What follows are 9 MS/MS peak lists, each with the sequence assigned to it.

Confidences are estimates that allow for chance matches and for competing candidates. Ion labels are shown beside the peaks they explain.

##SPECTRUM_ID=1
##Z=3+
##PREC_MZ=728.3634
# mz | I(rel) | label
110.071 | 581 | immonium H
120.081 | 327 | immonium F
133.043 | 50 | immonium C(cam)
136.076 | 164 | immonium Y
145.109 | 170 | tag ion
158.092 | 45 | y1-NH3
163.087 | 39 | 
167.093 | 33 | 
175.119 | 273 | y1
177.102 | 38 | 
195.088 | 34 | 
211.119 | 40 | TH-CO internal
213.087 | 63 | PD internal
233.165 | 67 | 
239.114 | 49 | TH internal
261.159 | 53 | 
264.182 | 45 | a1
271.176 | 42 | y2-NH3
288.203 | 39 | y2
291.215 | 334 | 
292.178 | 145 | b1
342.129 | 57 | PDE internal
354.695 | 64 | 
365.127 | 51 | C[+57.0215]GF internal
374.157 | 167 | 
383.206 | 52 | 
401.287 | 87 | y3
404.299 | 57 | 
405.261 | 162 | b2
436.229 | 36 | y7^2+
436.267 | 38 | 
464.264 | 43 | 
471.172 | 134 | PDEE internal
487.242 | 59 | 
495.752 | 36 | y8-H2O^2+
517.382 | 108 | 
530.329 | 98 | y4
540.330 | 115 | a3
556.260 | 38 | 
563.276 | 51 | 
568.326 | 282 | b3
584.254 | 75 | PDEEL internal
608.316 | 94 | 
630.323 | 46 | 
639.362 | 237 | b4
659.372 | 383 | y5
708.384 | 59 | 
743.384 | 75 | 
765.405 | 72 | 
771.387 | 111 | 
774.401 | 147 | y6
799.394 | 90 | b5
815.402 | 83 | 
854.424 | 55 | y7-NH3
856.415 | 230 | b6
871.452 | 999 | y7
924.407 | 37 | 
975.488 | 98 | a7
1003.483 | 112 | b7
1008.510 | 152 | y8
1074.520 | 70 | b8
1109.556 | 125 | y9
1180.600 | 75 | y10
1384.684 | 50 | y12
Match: [+144.1021]-FLYAC[+57.0215]GFATHPDEELLR
Est. probability: 99%
Organism: Mus musculus

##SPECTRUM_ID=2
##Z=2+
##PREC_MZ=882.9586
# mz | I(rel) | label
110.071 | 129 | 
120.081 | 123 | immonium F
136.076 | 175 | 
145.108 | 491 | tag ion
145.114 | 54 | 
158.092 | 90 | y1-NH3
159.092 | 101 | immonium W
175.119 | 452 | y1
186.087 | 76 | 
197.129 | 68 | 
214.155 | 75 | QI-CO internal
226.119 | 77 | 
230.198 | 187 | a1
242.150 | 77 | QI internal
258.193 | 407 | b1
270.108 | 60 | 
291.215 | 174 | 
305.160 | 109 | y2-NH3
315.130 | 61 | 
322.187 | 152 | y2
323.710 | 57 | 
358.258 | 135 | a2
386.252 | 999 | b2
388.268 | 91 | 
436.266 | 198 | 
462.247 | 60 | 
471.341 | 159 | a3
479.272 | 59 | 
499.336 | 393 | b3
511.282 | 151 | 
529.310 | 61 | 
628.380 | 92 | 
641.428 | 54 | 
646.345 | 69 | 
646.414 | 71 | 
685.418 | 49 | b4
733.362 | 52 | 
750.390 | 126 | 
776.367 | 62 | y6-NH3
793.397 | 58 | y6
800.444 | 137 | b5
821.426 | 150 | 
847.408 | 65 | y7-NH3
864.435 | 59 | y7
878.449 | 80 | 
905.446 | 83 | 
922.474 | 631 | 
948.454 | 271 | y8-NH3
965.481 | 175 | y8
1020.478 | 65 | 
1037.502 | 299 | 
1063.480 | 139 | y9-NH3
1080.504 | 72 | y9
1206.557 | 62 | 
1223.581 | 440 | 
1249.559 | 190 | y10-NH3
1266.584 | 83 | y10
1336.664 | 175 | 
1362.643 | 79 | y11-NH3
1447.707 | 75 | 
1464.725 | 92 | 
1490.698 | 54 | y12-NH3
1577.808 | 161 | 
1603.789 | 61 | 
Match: [+144.1021]-LQIWDTAGEERFR
Est. probability: 99%
Organism: Mus musculus

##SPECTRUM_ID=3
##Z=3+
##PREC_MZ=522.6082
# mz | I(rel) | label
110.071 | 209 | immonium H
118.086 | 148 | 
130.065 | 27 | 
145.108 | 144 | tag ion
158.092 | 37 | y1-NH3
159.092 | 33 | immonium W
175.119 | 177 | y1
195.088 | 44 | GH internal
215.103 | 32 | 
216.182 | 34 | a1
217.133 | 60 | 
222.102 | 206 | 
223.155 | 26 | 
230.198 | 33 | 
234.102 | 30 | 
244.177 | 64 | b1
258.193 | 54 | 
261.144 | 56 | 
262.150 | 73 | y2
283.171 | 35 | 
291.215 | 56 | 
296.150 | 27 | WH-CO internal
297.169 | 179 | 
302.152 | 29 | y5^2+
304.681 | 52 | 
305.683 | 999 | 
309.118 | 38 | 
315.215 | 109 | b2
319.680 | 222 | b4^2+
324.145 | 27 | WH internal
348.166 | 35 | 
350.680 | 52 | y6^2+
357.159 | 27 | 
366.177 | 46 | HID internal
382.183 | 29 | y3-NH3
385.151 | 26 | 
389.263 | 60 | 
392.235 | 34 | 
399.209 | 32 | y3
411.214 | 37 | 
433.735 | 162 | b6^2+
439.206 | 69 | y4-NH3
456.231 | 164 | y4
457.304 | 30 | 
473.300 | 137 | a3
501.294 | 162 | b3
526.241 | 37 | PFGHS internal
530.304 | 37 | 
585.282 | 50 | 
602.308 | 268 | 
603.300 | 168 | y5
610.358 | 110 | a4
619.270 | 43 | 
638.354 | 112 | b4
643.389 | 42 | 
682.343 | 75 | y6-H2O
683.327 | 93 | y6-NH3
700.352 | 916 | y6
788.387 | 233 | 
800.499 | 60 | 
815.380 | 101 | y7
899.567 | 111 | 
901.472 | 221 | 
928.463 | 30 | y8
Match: [+144.1021]-VAWHIDPFGHSR
Est. probability: 99%
Organism: Mus musculus

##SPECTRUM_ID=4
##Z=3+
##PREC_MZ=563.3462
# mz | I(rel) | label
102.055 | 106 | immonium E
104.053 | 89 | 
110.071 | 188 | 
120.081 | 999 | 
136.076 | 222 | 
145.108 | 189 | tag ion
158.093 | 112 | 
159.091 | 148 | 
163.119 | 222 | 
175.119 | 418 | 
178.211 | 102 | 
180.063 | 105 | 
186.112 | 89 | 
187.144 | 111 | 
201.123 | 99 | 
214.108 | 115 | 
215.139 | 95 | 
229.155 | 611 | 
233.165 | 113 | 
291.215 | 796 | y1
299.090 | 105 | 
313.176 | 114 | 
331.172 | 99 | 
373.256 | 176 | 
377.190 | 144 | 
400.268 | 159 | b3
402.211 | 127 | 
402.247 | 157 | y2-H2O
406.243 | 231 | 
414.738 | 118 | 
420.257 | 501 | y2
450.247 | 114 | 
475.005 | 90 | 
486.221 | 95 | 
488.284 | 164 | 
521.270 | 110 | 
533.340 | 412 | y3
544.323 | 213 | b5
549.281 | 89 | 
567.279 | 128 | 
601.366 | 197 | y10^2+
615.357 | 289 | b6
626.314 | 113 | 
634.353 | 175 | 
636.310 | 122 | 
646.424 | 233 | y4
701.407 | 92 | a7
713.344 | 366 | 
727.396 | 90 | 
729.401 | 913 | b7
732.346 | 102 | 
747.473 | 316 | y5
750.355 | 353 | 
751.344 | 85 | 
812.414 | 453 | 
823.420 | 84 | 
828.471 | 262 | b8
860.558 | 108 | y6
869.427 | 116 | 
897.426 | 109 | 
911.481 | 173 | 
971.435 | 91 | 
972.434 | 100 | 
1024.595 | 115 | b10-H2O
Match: [+144.1021]-AALSGANVLTLIEK[+144.1021]
Est. probability: 99%
Organism: Mus musculus

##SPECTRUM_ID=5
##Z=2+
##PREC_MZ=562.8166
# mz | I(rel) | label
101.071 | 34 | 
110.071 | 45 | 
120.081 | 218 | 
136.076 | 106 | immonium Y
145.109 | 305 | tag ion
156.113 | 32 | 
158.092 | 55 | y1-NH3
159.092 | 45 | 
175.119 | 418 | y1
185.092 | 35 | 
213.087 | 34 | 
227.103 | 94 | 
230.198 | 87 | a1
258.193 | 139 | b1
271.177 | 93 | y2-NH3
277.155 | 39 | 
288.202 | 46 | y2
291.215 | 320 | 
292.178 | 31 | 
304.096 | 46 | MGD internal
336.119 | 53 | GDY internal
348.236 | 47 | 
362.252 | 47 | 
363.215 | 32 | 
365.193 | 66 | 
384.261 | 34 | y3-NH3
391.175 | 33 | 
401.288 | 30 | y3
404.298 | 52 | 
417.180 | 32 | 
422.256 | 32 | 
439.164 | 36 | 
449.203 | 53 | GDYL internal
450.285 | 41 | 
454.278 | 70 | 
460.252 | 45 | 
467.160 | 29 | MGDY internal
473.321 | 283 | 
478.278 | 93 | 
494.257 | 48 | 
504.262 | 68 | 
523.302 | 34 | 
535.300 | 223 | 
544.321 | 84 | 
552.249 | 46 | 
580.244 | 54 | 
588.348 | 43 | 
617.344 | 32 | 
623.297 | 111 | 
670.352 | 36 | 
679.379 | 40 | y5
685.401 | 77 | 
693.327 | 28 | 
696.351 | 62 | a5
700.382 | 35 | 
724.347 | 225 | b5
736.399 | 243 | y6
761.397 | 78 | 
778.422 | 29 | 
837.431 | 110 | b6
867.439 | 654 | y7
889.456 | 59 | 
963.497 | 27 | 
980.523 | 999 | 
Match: [+144.1021]-LMGDYLLR
Est. probability: 99%

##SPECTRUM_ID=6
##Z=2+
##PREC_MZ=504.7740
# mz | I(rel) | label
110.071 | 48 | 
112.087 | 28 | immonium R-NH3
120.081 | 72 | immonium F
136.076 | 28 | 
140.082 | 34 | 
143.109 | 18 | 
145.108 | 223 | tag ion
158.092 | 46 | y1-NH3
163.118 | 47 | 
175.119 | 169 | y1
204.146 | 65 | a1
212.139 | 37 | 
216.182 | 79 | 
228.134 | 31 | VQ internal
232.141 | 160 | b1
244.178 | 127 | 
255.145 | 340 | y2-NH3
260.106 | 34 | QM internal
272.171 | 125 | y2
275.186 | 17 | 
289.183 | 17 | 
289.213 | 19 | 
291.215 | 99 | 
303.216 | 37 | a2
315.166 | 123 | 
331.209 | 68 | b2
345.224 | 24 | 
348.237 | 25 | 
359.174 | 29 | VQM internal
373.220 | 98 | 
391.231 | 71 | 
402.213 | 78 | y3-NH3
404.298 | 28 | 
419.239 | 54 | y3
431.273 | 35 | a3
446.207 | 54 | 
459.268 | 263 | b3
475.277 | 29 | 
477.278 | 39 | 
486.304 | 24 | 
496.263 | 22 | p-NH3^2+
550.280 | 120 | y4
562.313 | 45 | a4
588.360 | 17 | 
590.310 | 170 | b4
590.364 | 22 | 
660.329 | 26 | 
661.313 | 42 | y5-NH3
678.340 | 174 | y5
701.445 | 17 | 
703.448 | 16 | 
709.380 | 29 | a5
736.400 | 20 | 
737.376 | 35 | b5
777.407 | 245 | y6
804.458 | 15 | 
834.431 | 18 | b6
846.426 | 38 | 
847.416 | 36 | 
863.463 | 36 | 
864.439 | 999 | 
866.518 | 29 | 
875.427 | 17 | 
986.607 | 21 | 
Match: [+144.1021]-SVQMFPR
Est. probability: 99%
Organism: Mus musculus

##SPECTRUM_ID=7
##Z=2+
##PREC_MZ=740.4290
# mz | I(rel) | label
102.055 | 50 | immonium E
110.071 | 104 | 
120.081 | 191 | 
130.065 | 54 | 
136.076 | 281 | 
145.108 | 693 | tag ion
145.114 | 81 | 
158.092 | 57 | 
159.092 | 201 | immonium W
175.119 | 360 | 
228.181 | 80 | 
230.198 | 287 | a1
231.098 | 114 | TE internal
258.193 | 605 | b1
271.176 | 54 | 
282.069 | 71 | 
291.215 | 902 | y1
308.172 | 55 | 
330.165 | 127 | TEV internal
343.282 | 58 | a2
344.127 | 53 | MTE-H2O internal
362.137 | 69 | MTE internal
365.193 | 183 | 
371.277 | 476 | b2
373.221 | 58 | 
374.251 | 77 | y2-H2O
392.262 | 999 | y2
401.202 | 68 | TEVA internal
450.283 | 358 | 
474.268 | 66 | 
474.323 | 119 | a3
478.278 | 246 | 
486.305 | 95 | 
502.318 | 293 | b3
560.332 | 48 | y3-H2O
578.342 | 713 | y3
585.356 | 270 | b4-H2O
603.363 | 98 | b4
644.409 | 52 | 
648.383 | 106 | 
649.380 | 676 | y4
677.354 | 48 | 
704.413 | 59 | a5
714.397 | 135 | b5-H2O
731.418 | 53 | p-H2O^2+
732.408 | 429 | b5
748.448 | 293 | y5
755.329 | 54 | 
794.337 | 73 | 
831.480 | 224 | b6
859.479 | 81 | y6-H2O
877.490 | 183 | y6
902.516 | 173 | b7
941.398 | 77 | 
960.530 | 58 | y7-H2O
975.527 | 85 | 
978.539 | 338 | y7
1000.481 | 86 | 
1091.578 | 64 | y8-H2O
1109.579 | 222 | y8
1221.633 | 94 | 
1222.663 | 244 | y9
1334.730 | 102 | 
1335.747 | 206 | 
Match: [+144.1021]-LLMTEVAWTK[+144.1021]
Est. probability: 99%
Organism: Mus musculus

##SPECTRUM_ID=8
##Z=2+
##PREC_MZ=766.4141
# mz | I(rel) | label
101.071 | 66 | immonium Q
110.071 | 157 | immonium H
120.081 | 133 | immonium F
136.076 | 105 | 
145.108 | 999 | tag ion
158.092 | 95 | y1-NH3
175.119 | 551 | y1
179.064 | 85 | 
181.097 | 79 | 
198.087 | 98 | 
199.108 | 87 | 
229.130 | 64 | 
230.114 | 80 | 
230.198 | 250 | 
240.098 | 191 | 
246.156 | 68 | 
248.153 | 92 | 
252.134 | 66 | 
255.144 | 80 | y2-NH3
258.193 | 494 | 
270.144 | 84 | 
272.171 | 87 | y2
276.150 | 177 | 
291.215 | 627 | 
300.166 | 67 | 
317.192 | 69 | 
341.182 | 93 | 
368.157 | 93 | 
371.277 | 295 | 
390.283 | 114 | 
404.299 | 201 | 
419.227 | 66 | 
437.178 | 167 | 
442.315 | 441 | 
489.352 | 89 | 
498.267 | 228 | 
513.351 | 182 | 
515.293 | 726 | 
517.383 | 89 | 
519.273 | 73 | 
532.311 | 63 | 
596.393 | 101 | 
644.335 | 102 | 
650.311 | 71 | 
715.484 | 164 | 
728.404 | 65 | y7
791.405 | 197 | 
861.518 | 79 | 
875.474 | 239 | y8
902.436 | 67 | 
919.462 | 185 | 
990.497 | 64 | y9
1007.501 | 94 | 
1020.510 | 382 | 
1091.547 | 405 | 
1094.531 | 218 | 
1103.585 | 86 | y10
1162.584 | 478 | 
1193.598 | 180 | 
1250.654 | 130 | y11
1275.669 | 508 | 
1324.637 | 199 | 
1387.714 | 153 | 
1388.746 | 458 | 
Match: [+144.1021]-HFLDFQGSAIPR
Est. probability: 90%
Organism: Mus musculus

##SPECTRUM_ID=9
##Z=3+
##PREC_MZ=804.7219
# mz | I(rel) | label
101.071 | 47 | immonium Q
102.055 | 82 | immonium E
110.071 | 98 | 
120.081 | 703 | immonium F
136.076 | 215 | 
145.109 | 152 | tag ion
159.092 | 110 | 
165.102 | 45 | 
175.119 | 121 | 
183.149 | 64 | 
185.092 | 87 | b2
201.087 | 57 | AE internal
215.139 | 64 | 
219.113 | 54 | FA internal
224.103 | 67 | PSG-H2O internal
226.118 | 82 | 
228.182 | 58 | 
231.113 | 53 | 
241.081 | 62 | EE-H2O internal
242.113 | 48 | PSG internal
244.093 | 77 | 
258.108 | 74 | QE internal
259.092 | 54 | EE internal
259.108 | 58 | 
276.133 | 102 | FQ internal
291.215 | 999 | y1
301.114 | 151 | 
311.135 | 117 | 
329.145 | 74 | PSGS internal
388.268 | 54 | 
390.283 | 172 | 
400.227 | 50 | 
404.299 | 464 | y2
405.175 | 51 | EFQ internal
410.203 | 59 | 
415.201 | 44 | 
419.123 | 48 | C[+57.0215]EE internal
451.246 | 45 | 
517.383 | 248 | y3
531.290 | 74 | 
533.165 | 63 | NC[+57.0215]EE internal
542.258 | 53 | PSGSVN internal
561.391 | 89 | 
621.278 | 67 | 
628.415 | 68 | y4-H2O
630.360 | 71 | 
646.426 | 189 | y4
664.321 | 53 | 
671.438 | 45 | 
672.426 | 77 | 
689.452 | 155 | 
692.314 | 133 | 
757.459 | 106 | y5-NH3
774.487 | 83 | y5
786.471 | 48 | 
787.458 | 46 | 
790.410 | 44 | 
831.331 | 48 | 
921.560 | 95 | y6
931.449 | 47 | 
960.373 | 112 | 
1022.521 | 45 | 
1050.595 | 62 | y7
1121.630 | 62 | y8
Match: [+42.0106]-AAPSGSVNC[+57.0215]EEFAEFQELLK[+144.1021]
Est. probability: 90%
Organism: Mus musculus

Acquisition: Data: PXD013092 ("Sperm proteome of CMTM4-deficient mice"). The sample under study is from Mus musculus. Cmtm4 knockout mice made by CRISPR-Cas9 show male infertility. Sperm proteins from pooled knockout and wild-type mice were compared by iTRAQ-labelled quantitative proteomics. Recorded for this sample: material: sperm; itraq mix: Cmtm4 knockout and wild type. Cleavage enzyme: trypsin. Spectra from Q Exactive.